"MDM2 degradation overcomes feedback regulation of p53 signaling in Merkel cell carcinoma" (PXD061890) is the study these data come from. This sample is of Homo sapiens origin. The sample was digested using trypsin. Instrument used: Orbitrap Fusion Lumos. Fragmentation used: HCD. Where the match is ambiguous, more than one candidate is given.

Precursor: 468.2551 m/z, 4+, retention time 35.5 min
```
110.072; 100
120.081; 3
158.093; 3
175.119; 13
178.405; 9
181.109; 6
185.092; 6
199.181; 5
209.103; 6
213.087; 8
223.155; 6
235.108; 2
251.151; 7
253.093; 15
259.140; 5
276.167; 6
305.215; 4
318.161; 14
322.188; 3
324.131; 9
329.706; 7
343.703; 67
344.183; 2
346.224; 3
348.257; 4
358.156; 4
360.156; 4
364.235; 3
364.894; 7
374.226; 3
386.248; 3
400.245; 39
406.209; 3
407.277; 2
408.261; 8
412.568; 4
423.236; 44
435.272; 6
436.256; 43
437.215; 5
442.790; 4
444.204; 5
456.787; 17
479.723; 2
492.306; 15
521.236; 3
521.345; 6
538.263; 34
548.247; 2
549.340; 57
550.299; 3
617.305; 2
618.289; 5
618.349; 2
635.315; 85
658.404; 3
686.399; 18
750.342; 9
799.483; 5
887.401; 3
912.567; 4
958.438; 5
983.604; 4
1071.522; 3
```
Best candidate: [TMTpro]-MIHLLAHDPDFTR
Posterior probability: 99%
Other candidates: none
Theoretical neutral mass: 1868.9892 Da | Precursor mass error: +1.1 ppm | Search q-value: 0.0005 | Organism: Homo sapiens | Neutral mass: 1868.991 Da
Peak identities:
mz,ion
110.072,imm(H)
120.081,imm(F)
158.093,y1-NH3
175.119,y1
181.109,internal-AH-CO
185.092,internal-DP-CO
209.103,internal-AH
213.087,internal-DP
223.155,internal-IH-CO
251.151,internal-IH
253.093,internal-HD
259.140,y2-NH3
276.167,y2
305.215,whole tag
318.161,y5(2+)
322.188,internal-LAH
324.131,internal-AHD
343.703,b3(2+)
360.156,internal-PDF
364.235,internal-IHL
374.226,b7(3+)
400.245,b4(2+)
406.209,y3-NH3
408.261,a1
412.568,b8(3+)
423.236,y3
435.272,internal-HLLA
436.256,b1
437.215,internal-LAHD
444.204,y7(2+)
456.787,b5(2+)
479.723,y8(2+)
492.306,b6(2+)
521.236,y4-NH3
521.345,a2
538.263,y4
549.340,b2
617.305,y5-H2O
618.289,y5-NH3
618.349,b8(2+)
635.315,y5
658.404,a3
686.399,b3
750.342,y6
799.483,b4
887.401,y7
912.567,b5
958.438,y8
983.604,b6
1071.522,y9